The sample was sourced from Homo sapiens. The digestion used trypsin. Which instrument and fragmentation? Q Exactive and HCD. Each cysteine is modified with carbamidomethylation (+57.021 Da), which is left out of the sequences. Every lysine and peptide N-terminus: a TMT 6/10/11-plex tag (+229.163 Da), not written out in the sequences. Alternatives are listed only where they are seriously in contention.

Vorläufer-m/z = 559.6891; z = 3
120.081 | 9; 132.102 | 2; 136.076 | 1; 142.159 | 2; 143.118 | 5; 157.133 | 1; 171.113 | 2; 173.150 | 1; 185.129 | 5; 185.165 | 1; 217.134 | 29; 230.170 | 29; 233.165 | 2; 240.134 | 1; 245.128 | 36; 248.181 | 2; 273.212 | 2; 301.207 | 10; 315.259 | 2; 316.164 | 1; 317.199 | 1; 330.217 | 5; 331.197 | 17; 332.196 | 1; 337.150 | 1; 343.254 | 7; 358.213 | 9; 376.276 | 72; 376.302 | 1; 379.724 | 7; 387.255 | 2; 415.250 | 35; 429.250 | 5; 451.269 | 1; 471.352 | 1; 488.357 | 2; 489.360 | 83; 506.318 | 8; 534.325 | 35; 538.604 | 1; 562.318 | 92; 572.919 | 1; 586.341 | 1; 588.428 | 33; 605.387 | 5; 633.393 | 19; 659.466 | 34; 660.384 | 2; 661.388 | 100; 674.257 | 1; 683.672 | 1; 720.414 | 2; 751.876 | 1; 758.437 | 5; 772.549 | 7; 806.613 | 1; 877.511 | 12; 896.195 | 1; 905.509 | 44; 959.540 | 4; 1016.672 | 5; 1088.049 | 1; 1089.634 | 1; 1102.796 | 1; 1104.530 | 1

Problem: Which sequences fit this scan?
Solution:
1. ANFVPFIAVLK, probability 99%

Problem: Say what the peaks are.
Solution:
| m/z | ion |
|---|---|
| 661.39 | b4 |
| 562.32 | b3 |
| 489.36 | y2 |
| 376.28 | y1 |
| 905.51 | b6 |
| 245.13 | internal PF |
| 534.33 | a3 |
| 415.25 | b2 |
| 659.47 | y4 |
| 588.43 | y3 |
| 217.13 | internal PF-CO |
| 230.17 | cleaved tag |
| 633.39 | a4 |
| 877.51 | a6 |
| 301.21 | b1 |
| 358.21 | internal PFI |
| 120.08 | F immonium |
| 772.55 | y5 |
| 143.12 | internal AV-CO |
| 758.44 | b5 |
| 1016.67 | y7 |
| 185.13 | internal IA |
| 429.25 | internal PFIA |
| 387.26 | a2 |
| 273.21 | a1 |
| 171.11 | internal AV |
| 1089.63 | b8 |
| 332.20 | internal FIA |
| 157.13 | internal IA-CO |
| 471.35 | y2-H2O |